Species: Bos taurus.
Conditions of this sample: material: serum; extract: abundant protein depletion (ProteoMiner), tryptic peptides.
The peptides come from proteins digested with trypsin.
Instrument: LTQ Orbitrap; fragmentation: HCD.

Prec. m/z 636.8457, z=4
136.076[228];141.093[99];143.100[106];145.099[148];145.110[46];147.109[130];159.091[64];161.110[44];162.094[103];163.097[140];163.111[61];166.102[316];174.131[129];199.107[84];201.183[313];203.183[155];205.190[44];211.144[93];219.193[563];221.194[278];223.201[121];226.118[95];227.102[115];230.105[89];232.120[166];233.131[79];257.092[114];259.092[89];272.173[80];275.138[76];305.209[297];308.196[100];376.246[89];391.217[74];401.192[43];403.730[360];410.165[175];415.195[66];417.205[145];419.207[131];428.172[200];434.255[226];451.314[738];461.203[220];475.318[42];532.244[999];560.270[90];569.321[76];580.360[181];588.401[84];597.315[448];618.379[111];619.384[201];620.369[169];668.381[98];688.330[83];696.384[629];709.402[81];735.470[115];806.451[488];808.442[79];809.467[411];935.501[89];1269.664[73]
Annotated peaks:
ion	m/z
y1 +K[+304.2054]	451.31
y2 +E	580.36
y3 +E	709.40
y4 +P	806.45
y4++	403.73
y5 +E	935.50
b1 +[+304.2054]-E	434.26
b2 +Y	597.32
b3 +V	696.38
b4 +L	809.47
b8	1269.66
a2	569.32
internal-PSFE	461.20
internal-PSFEV	560.27
internal-PSFEVQ	688.33
immonium Y	136.08
tag ion	305.21
ID: [+304.2054]-EYVLPSFEVQLEPEEK[+304.2054] (99%)
Modifications: an iTRAQ 8-plex tag on the N-terminus and an iTRAQ 8-plex tag on K16 | Monoisotopic mass: 2543.3620 Da | Intensity explained: 41% | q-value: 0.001 | Protein match: Complement C3 (C3, Q2UVX4) | Species: Bos taurus | Order taken from the database: P5-E8, V9-L11